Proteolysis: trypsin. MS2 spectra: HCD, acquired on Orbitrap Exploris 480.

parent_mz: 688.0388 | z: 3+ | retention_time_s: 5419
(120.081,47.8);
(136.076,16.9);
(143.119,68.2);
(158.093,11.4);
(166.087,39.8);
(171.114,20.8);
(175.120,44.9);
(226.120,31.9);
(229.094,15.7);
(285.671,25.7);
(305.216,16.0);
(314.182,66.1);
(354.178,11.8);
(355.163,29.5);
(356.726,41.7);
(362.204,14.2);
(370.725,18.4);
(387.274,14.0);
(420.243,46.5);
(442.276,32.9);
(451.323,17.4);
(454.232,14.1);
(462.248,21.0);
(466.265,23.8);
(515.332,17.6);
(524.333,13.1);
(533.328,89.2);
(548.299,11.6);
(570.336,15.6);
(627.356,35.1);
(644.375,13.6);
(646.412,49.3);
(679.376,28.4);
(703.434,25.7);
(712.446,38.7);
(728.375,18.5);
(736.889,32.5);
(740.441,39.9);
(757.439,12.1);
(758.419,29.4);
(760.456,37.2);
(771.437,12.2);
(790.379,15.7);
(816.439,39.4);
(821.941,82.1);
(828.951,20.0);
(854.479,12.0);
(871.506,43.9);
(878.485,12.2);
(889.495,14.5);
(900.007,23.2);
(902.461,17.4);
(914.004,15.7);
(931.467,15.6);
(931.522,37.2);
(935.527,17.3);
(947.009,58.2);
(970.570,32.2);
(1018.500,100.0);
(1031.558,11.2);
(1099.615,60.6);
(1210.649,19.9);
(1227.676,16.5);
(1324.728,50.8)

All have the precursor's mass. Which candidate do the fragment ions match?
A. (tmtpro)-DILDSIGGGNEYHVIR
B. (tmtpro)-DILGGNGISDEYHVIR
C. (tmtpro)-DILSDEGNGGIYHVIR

Option B.

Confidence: 99%
Marked peaks:
175.120,y1
387.274,y3
524.333,y4
816.439,y6
931.467,y7
1018.500,y8
821.941,y15^2
420.243,b1
533.328,b2
646.412,b3
703.434,b4
760.456,b5
931.522,b7
158.093,y1-NH3
1031.558,prec^2
229.094,internal GGN
136.076,imm(Y)
305.216,whole tag